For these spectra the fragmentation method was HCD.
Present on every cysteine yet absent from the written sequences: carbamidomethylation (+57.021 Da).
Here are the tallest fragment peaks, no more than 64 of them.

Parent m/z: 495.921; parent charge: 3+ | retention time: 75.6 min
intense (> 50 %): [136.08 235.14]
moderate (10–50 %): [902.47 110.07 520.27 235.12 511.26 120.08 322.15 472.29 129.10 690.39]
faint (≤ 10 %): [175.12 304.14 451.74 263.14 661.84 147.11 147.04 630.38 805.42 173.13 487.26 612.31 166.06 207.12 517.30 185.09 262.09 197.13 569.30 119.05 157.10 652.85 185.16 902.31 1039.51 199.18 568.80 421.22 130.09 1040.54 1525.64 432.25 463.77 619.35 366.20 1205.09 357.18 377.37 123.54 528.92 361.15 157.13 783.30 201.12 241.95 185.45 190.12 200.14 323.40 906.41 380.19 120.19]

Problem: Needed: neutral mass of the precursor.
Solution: 1484.741 Da [(m/z − 1.00728) × 3].

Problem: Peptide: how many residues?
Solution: A total of 13 residues.

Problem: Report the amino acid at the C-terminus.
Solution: R, that is, arginine.

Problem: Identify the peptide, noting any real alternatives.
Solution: {"YVSPHPDAFPSLR": 0.99}

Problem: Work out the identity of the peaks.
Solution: 110.07: Imm-H, 120.08: Imm-F, 136.08: Imm-Y, 157.10: internal SP-CO, 173.13: internal SL-CO, 175.12: y1, 185.09: internal SP, 201.12: internal SL, 207.12: internal PH-CO, 235.12: internal PH, 235.14: a2, 263.14: b2, 304.14: internal SPH-H2O, 322.15: internal SPH, 421.22: internal VSPH, 451.74: y8²⁺, 472.29: y4, 511.26: y9-H2O²⁺, 520.27: y9²⁺, 568.80: y10²⁺, 612.31: y11²⁺, 619.35: y5, 652.85: y12-H2O²⁺, 661.84: y12²⁺, 690.39: y6, 805.42: y7, 902.47: y8

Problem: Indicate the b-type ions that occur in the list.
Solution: b2.